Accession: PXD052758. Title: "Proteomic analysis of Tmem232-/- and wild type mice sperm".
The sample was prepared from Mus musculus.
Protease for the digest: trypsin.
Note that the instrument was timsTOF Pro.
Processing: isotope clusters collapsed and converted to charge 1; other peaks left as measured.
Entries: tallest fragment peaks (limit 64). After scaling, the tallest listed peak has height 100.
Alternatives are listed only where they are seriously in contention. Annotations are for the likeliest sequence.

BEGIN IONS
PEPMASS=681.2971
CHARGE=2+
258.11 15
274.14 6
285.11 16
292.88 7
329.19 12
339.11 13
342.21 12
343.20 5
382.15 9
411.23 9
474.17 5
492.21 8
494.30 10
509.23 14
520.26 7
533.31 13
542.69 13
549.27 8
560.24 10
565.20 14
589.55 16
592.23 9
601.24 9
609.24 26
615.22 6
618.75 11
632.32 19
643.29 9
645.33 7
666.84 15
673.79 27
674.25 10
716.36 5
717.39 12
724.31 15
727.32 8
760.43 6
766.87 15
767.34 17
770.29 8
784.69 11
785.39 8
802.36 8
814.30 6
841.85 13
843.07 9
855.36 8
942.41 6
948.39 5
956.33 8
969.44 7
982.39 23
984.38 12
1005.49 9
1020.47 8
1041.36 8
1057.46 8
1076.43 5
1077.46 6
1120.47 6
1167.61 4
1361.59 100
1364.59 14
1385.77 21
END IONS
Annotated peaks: 724.31 [y(6)]; 982.39 [y(8)]; 560.24 [y(9)(2+)]; 767.34 [b(6)]; 492.21 [b(4)-17]; 1361.59 [p]
Leading candidate: KNHEEEMASMR (very likely)
PTMs: none
Calculated monoisotopic mass: 1360.5864 Da
Precursor error: -4.9 ppm
Intensity explained: 22%
Protein match: Keratin, type I cytoskeletal 14 (Krt14, Q61781)
Location: 257-267
Protein's organism: Mus musculus
Measured neutral mass: 1360.580 Da